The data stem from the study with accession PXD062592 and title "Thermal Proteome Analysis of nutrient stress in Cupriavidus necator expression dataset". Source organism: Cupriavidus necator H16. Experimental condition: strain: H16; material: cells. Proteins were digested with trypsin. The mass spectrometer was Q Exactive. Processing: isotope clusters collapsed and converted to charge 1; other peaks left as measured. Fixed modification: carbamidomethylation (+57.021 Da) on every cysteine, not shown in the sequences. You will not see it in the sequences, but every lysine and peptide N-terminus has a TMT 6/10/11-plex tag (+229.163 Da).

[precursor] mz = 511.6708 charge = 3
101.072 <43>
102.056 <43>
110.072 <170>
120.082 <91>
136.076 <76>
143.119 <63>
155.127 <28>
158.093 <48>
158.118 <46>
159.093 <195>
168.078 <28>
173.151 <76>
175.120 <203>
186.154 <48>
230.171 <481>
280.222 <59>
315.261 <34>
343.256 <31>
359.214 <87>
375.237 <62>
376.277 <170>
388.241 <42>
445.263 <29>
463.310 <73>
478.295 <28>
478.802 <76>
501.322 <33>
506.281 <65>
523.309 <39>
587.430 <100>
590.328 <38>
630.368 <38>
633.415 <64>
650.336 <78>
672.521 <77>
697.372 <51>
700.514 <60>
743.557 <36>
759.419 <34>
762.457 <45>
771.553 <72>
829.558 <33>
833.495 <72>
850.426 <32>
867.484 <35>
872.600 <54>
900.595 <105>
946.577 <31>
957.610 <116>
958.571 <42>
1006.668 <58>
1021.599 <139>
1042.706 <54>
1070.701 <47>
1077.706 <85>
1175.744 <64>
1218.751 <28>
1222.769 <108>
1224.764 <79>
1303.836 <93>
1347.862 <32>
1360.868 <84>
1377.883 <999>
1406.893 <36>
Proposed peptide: KIAEGLSK, very high, 99%
PTMs: only the fixed ones; Elemental formula: C61[13C]12H128N13[15N]3O18; Theoretical neutral mass: 1531.9906 Da; Explained intensity: 30%; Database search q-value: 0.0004; Taxon: Cupriavidus necator
Identified fragments: 230.17 [intact tag]; 376.28 [y1]; 957.61 [b5]; 900.60 [b4]; 587.43 [b1]; 672.52 [a2]; 463.31 [y2]; 833.50 [y6]; 771.55 [b3]; 633.42 [y4]; 700.51 [b2]; 872.60 [a4]; 1042.71 [a6]; 1070.70 [b6]; 762.46 [y5]; 102.06 [immonium E]; 743.56 [a3]; 946.58 [y7]